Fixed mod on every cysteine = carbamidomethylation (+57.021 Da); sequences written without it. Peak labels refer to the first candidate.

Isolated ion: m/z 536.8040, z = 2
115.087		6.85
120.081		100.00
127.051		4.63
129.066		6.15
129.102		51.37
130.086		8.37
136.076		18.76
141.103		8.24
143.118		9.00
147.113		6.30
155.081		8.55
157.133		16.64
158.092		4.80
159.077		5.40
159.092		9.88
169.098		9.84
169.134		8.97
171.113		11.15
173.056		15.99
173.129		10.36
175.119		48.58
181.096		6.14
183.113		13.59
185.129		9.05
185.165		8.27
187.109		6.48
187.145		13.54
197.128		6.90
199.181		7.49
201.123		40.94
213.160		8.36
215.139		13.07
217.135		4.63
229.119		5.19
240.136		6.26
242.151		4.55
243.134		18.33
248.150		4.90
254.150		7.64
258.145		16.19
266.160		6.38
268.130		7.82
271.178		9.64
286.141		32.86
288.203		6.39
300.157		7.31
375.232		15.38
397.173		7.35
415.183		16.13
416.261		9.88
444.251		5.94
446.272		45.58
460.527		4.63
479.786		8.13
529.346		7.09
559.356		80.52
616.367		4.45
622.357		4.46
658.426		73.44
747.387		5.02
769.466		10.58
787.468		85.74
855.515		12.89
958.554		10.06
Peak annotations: y(7) (787.468), y(5) (559.356), y(6) (658.426), y(1) (175.119), y(4) (446.272), internal SI (201.123), b(3) (286.141), internal LE (243.134), internal LA-CO (157.133), a(3) (258.145), b(4) (415.183), b(2) (173.056), y(3) (375.232), internal SI-H2O (183.113), internal LE-CO (215.139), internal GL (171.113), y(7)-H2O (769.466), internal SI-CO (173.129), y(2)-NH3 (271.178), internal LA (185.129), internal GL-CO (143.118), internal VL (213.160), internal VL-CO (185.165), b(3)-H2O (268.130), b(4)-H2O (397.173), internal GLE (300.157), y(2) (288.203), internal AS (159.077), internal EV (229.119), y(1)-NH3 (158.092)
Plausible peptides: {"DGLEVLASIR": "almost certain, 99%"}
Chemical formula: C46H81N13O16 | Calculated monoisotopic mass: 1071.5924 Da | Error: +1.0 ppm | Intensity explained: 62% | Backbone bonds with an ion: 8 of 9 | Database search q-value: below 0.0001 | Taxon: Cupriavidus metallidurans | Measured neutral mass: 1071.593 Da | Order taken from the database: D1-G2

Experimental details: Organism(s): Cupriavidus metallidurans CH34. Recorded for this sample: medium: Tris-buffered mineral salt medium with sodium gluconate. Cleavage enzyme: trypsin. The spectra come from Orbitrap Exploris 480, and fragmentation was by HCD.